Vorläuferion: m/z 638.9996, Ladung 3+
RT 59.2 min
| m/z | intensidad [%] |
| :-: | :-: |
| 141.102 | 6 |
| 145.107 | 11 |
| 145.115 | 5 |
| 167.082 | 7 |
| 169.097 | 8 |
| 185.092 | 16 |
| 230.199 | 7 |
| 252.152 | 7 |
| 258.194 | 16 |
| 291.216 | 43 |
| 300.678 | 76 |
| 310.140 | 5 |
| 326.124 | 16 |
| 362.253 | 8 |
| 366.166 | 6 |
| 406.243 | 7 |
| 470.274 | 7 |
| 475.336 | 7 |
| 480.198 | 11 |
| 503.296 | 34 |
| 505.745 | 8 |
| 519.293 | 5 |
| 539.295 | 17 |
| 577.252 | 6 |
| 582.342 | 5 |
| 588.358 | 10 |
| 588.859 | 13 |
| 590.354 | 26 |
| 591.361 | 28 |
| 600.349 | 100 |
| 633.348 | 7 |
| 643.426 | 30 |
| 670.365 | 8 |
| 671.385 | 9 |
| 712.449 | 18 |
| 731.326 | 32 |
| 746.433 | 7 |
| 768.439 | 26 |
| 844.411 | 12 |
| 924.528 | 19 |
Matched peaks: int. PA-CO (141.102), tag ion (145.107), int. PA (169.097), y3++ (252.152), y1 (291.216), y4++ (300.678), int. PPD (310.140), b1 (326.124), y2 (406.243), b3 (480.198), y3 (503.296), int. PGPPGL (519.293), b4 (577.252), y4-H2O (582.342), y4 (600.349), y5 (671.385), b6 (731.326), b7-H3PO4 (746.433), y6 (768.439), b7 (844.411)
Plausible peptides:
1. (+144.10)-T(+79.97)PGPPGLTTTPAPPDK(+144.10)	firm
PTMs: an iTRAQ 4-plex tag on the N-terminus, phosphorylation on T1 and an iTRAQ 4-plex tag on K16; Theoretical neutral mass: 1913.9743 Da; Bonds covered: 11 of 15; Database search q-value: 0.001; From protein: Retinoic acid-induced protein 1 (RAI1, Q7Z5J4); Protein positions: 1068-1083; Stretches of unproven order: P2-G3, P5-G6

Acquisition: This one is from Homo sapiens. The sample: strain: HCT116; material: cells; extract: IMAC phosphopeptide enrichment; itraq mix: metastatic clone (116, 117) and non-metastatic parent clone (114, 115). Digestion was done with trypsin. Acquisition instrument: LTQ Orbitrap Velos.